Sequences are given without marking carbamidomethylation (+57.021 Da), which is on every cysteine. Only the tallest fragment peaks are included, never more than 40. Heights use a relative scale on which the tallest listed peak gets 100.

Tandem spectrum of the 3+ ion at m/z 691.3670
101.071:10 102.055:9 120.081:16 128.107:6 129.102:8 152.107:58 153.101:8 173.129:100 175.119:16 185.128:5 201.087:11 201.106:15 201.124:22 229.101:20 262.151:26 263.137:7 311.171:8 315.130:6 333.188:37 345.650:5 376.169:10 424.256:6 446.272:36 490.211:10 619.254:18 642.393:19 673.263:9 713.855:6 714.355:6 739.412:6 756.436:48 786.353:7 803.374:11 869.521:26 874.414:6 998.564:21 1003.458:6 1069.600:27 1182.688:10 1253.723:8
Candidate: TVPMFNEALAELNK(cr)IASR (almost certain)
Elemental formula: C92H150N24O28S
Calculated mass: 2071.0772 Da
Bonds covered: 12 of 17
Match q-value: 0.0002
From protein: Small ribosomal subunit protein uS2 (rpsB, P0A7V2)
Position in protein: 46-63
Order not fixed by the main ion series: T1-V2, P3-E7
Annotation: 173.129 (a2); 756.436 (y6); 333.188 (y3); 446.272 (y4); 1069.600 (y9); 262.151 (y2); 869.521 (y7); 201.124 (b2); 998.564 (y8); 229.101 (PM internal); 642.393 (y5); 619.254 (PMFNE internal); 120.081 (immonium F); 175.119 (y1); 201.106 (PM-CO internal); 201.087 (EA internal); 490.211 (PMFN internal); 1182.688 (y10); 376.169 (PMF internal); 102.055 (immonium E); 311.171 (NK(cr) internal); 1253.723 (y11); 424.256 (LNK(cr) internal); 739.412 (y6-NH3); 315.130 (NEA internal); 185.128 (AL internal)

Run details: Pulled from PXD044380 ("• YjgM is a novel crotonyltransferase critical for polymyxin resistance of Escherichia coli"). Origin (species): Escherichia coli. Protease for the digest: trypsin. MS/MS on Q Exactive, fragmentation by HCD.